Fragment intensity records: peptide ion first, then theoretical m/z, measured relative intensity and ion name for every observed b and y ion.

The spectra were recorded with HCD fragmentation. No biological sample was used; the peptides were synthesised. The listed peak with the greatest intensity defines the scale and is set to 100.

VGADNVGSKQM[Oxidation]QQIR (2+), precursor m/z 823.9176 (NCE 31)
157.097 20 b2
175.119 41 y1
288.203 23 y2
343.161 15 b4
416.262 19 y3
457.204 33 b5
544.320 21 y4
556.273 27 b6
652.841 40 y11++
691.356 24 y5
710.354 12 y12++
745.873 14 y13++
774.383 21 y14++
819.414 29 y6
1034.541 18 y8
1091.563 100 y9

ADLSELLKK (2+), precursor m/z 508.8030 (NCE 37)
147.113 19 y1
187.071 35 b2
275.208 44 y2
300.155 8 b3
359.229 4 y6++
387.187 3 b4
388.292 21 y3
415.771 15 y7++
473.284 7 y8++
501.376 21 y4
516.230 3 b5
629.314 2 b6
630.419 25 y5
717.451 100 y6
830.535 30 y7
945.562 13 y8

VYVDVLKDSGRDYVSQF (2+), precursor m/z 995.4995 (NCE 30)
263.139 90 b2
294.145 10 y2
362.207 10 b3
381.177 13 y3
477.234 100 b4
576.303 31 b5
674.349 18 b12++
689.387 15 b6
707.852 10 y12++
755.880 15 b13++
757.386 10 y13++
805.415 26 b14++
814.899 13 y14++
848.931 10 b15++
864.434 15 y15++
912.960 15 b16++
932.509 15 b8
945.965 13 y16++
971.458 15 y8
1058.490 44 y9
1173.517 79 y10
1301.612 74 y11
1347.690 10 b12
1414.696 36 y12
1513.765 13 y13
1628.792 8 y14

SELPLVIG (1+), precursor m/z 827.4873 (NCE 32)
189.123 11 y2
217.082 64 b2
288.192 17 y3
330.166 64 b3
427.219 96 b4
498.329 100 y5
540.303 77 b5
639.371 98 b6
752.455 7 b7

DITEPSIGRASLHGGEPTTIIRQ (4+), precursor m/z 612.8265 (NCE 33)
147.076 18 y1
229.118 42 b2
303.178 5 y2
330.166 8 b3
414.751 20 y7++
416.262 13 y3
459.209 1 b4
529.346 8 y4
573.288 3 b17+++
604.823 13 y11++
630.393 13 y5
631.682 1 y18+++
664.032 100 y19+++
707.047 7 y20+++
731.441 6 y6
740.399 1 y14++
740.729 29 y21+++
810.902 1 b16++
828.494 37 y7
846.961 5 y16++
903.503 3 y17++
947.019 7 y18++
957.536 2 y8
995.545 37 y19++
1014.558 5 y9
1071.579 14 y10

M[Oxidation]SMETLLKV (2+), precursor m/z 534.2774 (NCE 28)
118.086 16 y1
235.075 52 b2
246.181 100 y2
359.265 32 y3
366.115 26 b3
472.349 15 y4
495.158 14 b4
573.397 35 y5
596.205 10 b5
702.440 57 y6
709.290 23 b6
822.374 31 b7
833.480 64 y7
920.512 39 y8

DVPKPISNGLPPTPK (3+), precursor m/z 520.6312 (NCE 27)
215.103 20 b2
244.166 5 y2
270.163 18 y5++
442.266 3 y4
454.745 4 b9++
539.319 100 y5
560.822 14 y11++
624.869 3 y12++
673.396 53 y13++
709.424 4 y7
737.419 1 b7
823.467 1 y8
908.484 22 b9
910.499 3 y9
1120.636 20 y11

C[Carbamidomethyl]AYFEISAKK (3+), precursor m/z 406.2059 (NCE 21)
147.113 5 y1
217.142 15 y4++
232.075 17 b2
273.684 25 y5++
275.208 5 y2
338.205 3 y6++
346.245 11 y3
395.138 27 b3
411.740 22 y7++
433.277 100 y4
493.271 63 y8++
528.790 19 y9++
542.207 24 b4
546.361 32 y5
671.249 52 b5
675.404 12 y6
784.333 4 b6
822.472 5 y7

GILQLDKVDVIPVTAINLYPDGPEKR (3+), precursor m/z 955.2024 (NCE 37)
171.113 4 b2
175.119 12 y1
284.197 7 b3
303.214 16 y2
399.709 6 y7++
412.255 6 b4
481.241 4 y8++
491.782 3 b9++
525.340 6 b5
529.309 3 y4
541.316 5 b10++
586.331 100 y5
597.858 2 b11++
640.366 4 b6
646.385 4 b12++
701.358 6 y6
768.461 4 b7
798.410 58 y7
835.449 1 y15++
867.530 10 b8
961.474 26 y8
982.557 20 b9
1074.558 11 y9
1081.625 25 b10
1188.601 26 y10
1194.709 38 b11
1301.685 11 y11
1372.722 6 y12
1390.830 2 b13
1473.770 6 y13
1572.838 2 y14
1669.891 9 y15

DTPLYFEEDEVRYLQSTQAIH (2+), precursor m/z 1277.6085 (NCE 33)
156.077 100 y1
217.082 2 b2
269.161 24 y2
314.135 7 b3
340.198 13 y3
427.219 16 b4
468.257 4 y4
569.304 4 y5
590.282 9 b5
656.336 6 y6
737.350 3 b6
784.395 3 y7
866.393 2 b7
885.915 1 b14++
897.479 1 y8
909.437 1 y15++
982.971 2 y16++
1060.542 1 y9
1064.503 2 y17++
1143.532 1 b19++
1169.571 7 y19++
1216.643 2 y10
1220.095 2 y20++

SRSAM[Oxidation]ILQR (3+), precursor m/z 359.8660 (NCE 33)
175.119 37 y1
201.608 2 b4++
208.634 1 y3++
244.140 5 b2
275.126 5 b5++
303.178 58 y2
331.172 18 b3
374.213 31 y6++
402.210 100 b4
416.262 77 y3
529.346 36 y4
549.245 44 b5
662.329 6 b6

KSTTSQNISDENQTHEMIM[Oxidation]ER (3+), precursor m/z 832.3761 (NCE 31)
175.119 62 y1
216.134 38 b2
304.162 15 y2
317.182 23 b3
374.185 8 b7++
451.197 38 y3
481.215 77 y7++
531.739 23 y8++
564.281 31 y4
595.768 8 y9++
596.278 8 b11++
633.320 15 b6
652.790 38 y10++
653.299 23 b12++
695.321 92 y5
717.311 38 y11++
747.363 38 b7
774.825 15 y12++
818.341 77 y13++
824.364 77 y6
836.382 15 b15++
860.447 69 b8
874.883 31 y14++
900.903 38 b16++
931.904 31 y15++
947.479 23 b9
961.423 92 y7
966.424 23 b17++
1039.449 38 y17++
1062.506 100 b10
1140.497 8 y19++
1184.013 31 y20++
1191.549 31 b11
1304.572 23 y10
1305.592 23 b12
1433.650 15 b13
1534.698 23 b14
1635.674 31 y13

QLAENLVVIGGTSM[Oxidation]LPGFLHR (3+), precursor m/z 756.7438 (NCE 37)
175.119 30 y1
242.150 16 b2
312.178 10 y2
313.187 15 b3
363.706 14 y6++
425.262 10 y3
556.273 5 b5
572.330 6 y4
629.352 9 y5
669.357 9 b6
726.405 100 y6
768.425 8 b7
839.489 21 y7
867.493 4 b8
986.524 6 y8
1070.583 4 y20++
1073.556 7 y9
1231.625 6 y11
1288.647 16 y12
1401.731 5 y13

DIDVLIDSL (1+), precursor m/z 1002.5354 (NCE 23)
344.145 16 b3
443.214 71 b4
447.245 4 y4
556.298 100 b5
560.329 13 y5
669.382 51 b6
784.409 14 b7
871.441 23 b8